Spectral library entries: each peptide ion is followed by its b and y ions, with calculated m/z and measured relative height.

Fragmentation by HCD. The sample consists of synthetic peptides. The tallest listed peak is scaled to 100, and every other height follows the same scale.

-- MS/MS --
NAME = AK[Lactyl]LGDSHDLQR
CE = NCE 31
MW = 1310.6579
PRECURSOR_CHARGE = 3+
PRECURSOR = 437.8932
m/z	Abund	annotation
175.12	29	y1
272.16	43	b2
303.18	16	y2
334.68	21	y5 2+
378.19	36	y6 2+
385.24	4	b3
391.20	1	b7 2+
416.26	15	y3
435.71	11	y7 2+
442.27	1	b4
448.71	1	b8 2+
464.22	77	y8 2+
505.25	1	b9 2+
520.76	100	y9 2+
531.29	39	y4
557.29	1	b5
620.82	7	y10 2+
668.35	12	y5
755.38	6	y6
870.41	5	y7
896.41	1	b8
927.43	15	y8
1040.51	1	y9

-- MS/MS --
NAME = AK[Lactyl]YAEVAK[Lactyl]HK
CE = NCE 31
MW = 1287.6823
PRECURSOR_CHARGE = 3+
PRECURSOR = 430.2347
m/z	Abund	annotation
147.11	93	y1
242.65	4	y3 2+
272.16	74	b2
278.17	18	y4 2+
284.17	53	y2
327.70	32	y5 2+
392.22	25	y6 2+
403.21	2	b7 2+
427.74	39	y7 2+
435.22	33	b3
484.29	24	y3
506.26	29	b4
509.27	65	y8 2+
555.32	100	y4
609.33	17	y9 2+
635.30	9	b5
654.39	49	y5
734.37	3	b6
783.44	35	y6
854.47	34	y7
1017.54	2	y8

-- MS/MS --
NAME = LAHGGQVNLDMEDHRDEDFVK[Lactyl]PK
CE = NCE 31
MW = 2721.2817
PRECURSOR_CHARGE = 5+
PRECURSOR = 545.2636
m/z	Abund	annotation
147.11	13	y1
185.13	86	b2
244.17	23	y2
282.65	6	b6 2+
322.19	12	b3
379.21	8	b4
436.23	31	b5
444.28	14	y3
448.23	5	y10 3+
543.35	7	y4
564.29	46	b6
573.27	34	y13 3+
611.61	16	y14 3+
649.30	3	y15 3+
663.36	25	b7
671.84	10	y10 2+
687.32	20	y16 3+
690.42	10	y5
720.34	1	y17 3+
729.35	1	y11 2+
777.40	2	b8
793.88	21	y12 2+
805.45	1	y6
859.40	15	y13 2+
859.40	15	b22 3+
916.91	6	y14 2+
934.49	100	y7
973.45	4	y15 2+

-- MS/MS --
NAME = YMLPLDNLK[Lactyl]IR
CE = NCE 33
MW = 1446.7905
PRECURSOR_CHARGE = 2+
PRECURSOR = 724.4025
m/z	Abund	annotation
175.12	17	y1
288.20	4	y2
295.11	38	b2
408.20	2	b3
488.32	7	y3
520.81	23	y8 2+
577.35	6	y9 2+
601.40	3	y4
715.45	16	y5
830.47	25	y6
943.56	16	y7
1040.61	100	y8
1153.69	15	y9
1284.73	1	y10